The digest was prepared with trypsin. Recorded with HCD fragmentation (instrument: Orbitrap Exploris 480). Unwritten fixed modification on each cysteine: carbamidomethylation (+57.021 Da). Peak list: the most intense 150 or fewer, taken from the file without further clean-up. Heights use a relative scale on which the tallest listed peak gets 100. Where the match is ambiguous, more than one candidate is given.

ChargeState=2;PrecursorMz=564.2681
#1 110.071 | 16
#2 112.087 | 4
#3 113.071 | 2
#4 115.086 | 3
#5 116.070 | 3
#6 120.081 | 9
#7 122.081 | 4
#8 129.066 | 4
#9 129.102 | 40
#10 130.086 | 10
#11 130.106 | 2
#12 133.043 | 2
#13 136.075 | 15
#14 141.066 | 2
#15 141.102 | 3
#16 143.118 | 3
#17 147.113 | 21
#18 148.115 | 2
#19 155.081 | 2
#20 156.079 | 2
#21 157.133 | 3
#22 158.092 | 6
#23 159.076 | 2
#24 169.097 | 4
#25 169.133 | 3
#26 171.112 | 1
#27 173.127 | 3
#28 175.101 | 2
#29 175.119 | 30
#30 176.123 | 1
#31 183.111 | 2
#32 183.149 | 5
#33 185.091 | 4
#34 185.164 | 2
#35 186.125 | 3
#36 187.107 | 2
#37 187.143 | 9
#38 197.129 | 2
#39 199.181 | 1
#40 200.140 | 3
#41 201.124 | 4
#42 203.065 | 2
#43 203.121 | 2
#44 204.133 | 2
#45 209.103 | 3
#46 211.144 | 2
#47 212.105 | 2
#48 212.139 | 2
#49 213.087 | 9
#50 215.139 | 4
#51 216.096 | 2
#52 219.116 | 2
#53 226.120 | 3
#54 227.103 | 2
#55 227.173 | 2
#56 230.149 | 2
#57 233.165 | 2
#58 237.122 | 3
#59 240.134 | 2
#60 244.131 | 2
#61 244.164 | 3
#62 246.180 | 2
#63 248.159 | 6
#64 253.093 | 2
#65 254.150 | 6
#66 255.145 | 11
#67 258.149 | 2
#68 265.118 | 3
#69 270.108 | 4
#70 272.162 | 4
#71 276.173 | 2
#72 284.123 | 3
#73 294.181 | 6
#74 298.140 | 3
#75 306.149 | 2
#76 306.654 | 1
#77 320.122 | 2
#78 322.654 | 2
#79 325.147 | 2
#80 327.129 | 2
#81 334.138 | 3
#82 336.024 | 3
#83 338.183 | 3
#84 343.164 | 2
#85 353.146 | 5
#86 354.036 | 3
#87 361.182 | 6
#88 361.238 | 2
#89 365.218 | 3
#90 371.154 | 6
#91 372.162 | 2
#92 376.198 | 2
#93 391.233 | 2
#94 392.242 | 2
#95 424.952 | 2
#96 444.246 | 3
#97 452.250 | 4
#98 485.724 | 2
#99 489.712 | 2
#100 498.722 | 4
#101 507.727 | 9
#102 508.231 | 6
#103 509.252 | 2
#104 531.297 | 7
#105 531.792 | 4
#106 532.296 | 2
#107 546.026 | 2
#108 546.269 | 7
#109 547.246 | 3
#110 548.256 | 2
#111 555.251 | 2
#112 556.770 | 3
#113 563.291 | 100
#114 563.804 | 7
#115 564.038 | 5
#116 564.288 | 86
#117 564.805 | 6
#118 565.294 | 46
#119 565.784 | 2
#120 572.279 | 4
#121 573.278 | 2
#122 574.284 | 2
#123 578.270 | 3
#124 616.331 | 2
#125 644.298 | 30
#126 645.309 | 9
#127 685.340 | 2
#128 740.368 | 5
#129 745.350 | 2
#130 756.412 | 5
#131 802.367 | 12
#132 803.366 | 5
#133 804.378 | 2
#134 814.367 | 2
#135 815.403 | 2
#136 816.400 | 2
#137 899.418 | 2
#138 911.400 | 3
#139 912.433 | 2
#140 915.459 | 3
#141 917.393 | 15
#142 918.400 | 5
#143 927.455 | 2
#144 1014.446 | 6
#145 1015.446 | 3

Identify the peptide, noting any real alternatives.
* IPDGTPADADR	99%

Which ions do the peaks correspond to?
112.087 Imm-R-NH3, 158.092 y_1-NH3+, 175.119 y_1+, 176.123 y_1+ 13C, 183.149 a_2+, 211.144 b_2+, 265.118 y_5-H2O++, 270.108 int. PDG, 284.123 int. PAD, 322.654 y_6++, 361.182 y_3+, 371.154 int. PDGT, 498.722 y_10-H2O++, 507.727 y_10++, 508.231 y_10++ 13C, 547.246 y_5+, 644.298 y_6+, 745.350 y_7+, 802.367 y_8+, 803.366 y_8+ 13C, 917.393 y_9+, 918.400 y_9+ 13C, 1014.446 y_10+, 1015.446 y_10+ 13C

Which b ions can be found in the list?
b2.

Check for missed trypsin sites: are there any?
Missed cleavages: none.

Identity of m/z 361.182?
m/z 361.182 is due to y_3+, that is, the last 3 residues (ADR), charge 1+.

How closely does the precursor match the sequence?
The calculated value is m/z 564.2700, and the resulting error is -3.4 ppm.